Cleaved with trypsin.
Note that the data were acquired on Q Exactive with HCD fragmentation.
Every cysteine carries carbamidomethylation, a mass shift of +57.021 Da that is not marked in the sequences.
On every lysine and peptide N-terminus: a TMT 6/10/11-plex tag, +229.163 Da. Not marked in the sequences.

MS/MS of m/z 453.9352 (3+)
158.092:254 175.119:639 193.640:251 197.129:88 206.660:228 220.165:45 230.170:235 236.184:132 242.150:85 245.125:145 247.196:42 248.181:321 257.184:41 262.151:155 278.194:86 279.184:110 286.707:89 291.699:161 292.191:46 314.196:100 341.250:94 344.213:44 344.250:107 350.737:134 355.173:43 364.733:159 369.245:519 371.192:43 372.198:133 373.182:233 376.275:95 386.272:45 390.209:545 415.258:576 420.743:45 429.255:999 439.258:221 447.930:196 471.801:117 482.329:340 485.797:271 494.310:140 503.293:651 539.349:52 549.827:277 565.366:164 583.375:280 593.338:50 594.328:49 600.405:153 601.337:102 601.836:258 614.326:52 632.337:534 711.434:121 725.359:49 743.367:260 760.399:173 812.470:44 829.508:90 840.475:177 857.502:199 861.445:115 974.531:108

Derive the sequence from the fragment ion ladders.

At charge 3+, a precursor m/z of 453.9352 gives a neutral mass of 1358.784 Da.

Take water plus a proton (19.018) as the start and read the y series from the C-terminus:
y1 175.119: +156.101 = R
y2 262.151: +87.032 = S
y3 390.209: +128.058 = Q
y4 503.293: +113.084 = L/I
y5 632.337: +129.044 = E
y6 760.399: +128.062 = Q
y7 861.445: +101.046 = T
y8 974.531: +113.086 = L/I
What remains between the final y ion and the whole peptide (MH+)? 385.26 = R with the terminal +229.16

b series, read from the N-terminus, starting from a proton (1.007):
b1 386.272: +385.265 = R with the terminal +229.16
b3 600.405: +214.133 = a gap (could be L/I + T, in either order)
b5 857.502: +257.097 = a gap (could be A + W, or C(+57.02) + P, or E + Q, in either order)

The peptide RLTQEIQSR is the match, with a theoretical mass of 1358.783 Da. Caveat: nothing in these steps tells L from I.

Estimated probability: 99%
Interpreted peaks: 158.09 -> y1-17, 175.12 -> y1, 193.64 -> b1^2, 230.17 -> cleaved tag, 242.15 -> int IQ, 245.13 -> y2-17, 262.15 -> y2, 291.70 -> b3-18^2, 292.19 -> b3-17^2, 364.73 -> b4^2, 371.19 -> int QEI, 372.20 -> y3-18, 373.18 -> y3-17, 386.27 -> b1, 390.21 -> y3, 420.74 -> b5-17^2, 429.26 -> b5^2, 447.93 -> precursor-18^3, 482.33 -> b2-17, 485.80 -> b6^2, 503.29 -> y4, 549.83 -> b7^2, 583.38 -> b3-17, 593.34 -> b8^2, 600.41 -> b3, 614.33 -> y5-18, 632.34 -> y5, 711.43 -> b4-17, 743.37 -> y6-17, 760.40 -> y6, 829.51 -> a5, 840.48 -> b5-17, 857.50 -> b5, 861.45 -> y7, 974.53 -> y8